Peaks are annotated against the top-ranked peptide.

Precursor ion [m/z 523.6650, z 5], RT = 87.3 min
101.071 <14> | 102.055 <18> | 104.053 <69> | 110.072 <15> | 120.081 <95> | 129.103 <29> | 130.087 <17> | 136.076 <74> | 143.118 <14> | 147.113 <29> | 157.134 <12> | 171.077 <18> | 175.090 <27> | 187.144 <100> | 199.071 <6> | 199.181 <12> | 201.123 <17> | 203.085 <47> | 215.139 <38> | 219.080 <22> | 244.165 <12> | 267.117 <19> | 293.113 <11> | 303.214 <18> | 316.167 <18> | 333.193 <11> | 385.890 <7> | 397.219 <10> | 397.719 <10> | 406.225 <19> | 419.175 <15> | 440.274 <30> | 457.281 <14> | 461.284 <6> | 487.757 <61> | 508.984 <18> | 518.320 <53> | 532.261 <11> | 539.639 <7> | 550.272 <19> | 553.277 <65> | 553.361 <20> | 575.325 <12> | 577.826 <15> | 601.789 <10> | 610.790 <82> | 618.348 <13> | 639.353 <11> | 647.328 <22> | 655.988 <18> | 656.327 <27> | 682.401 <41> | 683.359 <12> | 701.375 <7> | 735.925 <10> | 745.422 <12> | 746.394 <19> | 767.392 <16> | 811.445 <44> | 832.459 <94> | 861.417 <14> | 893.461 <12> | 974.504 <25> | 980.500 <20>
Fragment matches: imm(Q) = 101.071, imm(E) = 102.055, imm(M) = 104.053, imm(H) = 110.072, imm(F) = 120.081, y1-H2O = 129.103, y1-NH3 = 130.087, imm(Y) = 136.076, y1 = 147.113, a2 = 175.090, internal LS = 201.123, b2 = 203.085, internal YE = 293.113, y2 = 303.214, b3 = 316.167, y5-NH3++ = 333.193, y6-H2O++ = 397.219, y6++ = 406.225, y3 = 440.274, y7++ = 487.757, b5-H2O = 532.261, b5 = 550.272, y8++ = 553.277, y4 = 553.361, y9-H2O++ = 601.789, y9++ = 610.790, y15+++ = 655.988, y15+++ isotope = 656.327, y5 = 682.401, y6 = 811.445, y7 = 974.504
Proposed sequence: MALSFVQRTFNVDMYEEIHRK (almost certain, 99%)
Molecular formula: C116H180N32O33S2
Mass error: +2.1 ppm
Intensity explained: 60%
Protein's organism: Mus musculus
Measured neutral mass: 2613.289 Da

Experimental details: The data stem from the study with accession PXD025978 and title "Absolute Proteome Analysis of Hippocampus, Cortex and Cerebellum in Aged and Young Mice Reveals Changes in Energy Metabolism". Origin (species): Mus musculus. Proteolysis: trypsin. Fragment spectra were generated by HCD and measured on Q Exactive HF.